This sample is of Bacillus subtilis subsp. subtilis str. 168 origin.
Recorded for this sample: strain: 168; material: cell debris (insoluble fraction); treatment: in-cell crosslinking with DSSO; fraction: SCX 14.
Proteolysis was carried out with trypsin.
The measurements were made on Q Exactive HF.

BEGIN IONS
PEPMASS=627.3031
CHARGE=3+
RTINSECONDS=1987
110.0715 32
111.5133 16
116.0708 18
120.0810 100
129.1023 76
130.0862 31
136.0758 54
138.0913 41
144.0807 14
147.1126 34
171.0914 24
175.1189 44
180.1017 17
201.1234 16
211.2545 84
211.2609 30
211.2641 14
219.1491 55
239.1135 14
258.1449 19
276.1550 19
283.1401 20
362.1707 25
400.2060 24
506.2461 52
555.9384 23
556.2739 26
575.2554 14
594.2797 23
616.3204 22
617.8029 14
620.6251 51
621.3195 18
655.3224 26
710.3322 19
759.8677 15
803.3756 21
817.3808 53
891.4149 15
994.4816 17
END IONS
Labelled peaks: 147.1126 [y1 +K], 276.1550 [y2 +E], 710.3322 [y11²⁺], 759.8677 [y12²⁺ +V], 817.3808 [y13²⁺ +D], 362.1707 [b3 +VFD], 129.1023 [y1-H2O], 130.0862 [y1-NH3], 258.1449 [y2-H2O], 594.2797 [b10-NH3²⁺], 219.1491 [a2], 120.0810 [immonium F]
Top hit: VFDVLDEKEEREDEK 0.90
Modifications: none; Molecular formula: C80H126N20O32; Theoretical neutral mass: 1878.8847 Da; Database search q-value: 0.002; Protein match: Uncharacterized ABC transporter ATP-binding protein YfiC (yfiC, P54719); Position in protein: 340-354; Order not shown by the fragments: V1-F2, L5-D13